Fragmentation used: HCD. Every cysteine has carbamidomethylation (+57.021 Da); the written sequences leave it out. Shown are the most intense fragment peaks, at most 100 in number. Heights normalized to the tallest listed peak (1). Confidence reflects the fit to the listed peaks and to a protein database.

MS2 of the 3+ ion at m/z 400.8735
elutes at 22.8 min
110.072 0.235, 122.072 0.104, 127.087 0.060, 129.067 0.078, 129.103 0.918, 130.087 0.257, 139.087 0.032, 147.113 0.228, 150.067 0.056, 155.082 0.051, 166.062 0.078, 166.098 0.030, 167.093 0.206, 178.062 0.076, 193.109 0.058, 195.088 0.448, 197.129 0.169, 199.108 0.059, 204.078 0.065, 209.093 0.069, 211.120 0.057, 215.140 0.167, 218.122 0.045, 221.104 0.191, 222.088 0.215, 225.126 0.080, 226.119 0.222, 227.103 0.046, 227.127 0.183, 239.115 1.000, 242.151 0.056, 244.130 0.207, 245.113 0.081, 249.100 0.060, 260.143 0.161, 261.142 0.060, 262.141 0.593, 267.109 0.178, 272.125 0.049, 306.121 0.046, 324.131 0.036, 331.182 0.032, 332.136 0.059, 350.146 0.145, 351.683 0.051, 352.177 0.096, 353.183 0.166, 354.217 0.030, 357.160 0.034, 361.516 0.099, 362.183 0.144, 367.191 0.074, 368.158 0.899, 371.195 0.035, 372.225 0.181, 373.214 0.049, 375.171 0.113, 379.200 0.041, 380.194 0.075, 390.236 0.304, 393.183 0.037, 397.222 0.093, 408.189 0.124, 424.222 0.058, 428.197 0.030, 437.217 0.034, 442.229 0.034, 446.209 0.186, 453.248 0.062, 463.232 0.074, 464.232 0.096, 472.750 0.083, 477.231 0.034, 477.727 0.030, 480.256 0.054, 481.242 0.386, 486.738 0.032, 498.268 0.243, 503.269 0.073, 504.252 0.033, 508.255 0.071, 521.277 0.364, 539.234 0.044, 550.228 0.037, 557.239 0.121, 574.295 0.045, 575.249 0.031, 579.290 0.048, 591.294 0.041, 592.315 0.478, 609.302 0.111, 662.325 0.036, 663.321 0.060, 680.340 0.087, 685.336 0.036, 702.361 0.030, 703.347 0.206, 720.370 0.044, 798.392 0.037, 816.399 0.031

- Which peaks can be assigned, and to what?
  b2+ = 239.12 | y1-H2O+ = 129.10 | b3+ = 368.16 | y2+ = 262.14 | y5+ = 592.32 | b4+ = 481.24 | y4+ = 521.28 | y3+ = 390.24 | y1-NH3+ = 130.09 | imm(H) = 110.07 | y1+ = 147.11 | y2-H2O+ = 244.13 | y6-NH3+ = 703.35 | b2-H2O+ = 221.10 | internal AMKD = 446.21 | y3-H2O+ = 372.23 | internal HE = 267.11 | internal ELQ-H2O = 353.18 | internal MK = 260.14 | b3-H2O+ = 350.15 | internal HEL-H2O = 362.18 | internal MKD = 375.17 | b5+ = 609.30 | y6-NH3++ = 352.18 | b6+ = 680.34 | y8-H2O++ = 472.75 | y2-NH3+ = 245.11 | internal HEL = 380.19 | b4-H2O+ = 463.23 | y9+++ = 367.19 | y4-H2O+ = 503.27 | internal HELQ = 508.26 | a4+ = 453.25 | internal HE-H2O = 249.10 | y4++ = 261.14 | a2+ = 211.12 | internal LQ = 242.15 | y6-H2O++ = 351.68 | y6+ = 720.37 | b5-H2O+ = 591.29 | b6-H2O+ = 662.33 | internal ELQ = 371.20 | internal ELQA = 442.23 | y4-NH3+ = 504.25 | internal AMK = 331.18 | y6-H2O+ = 702.36

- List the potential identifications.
  THELQAMKDK (99%)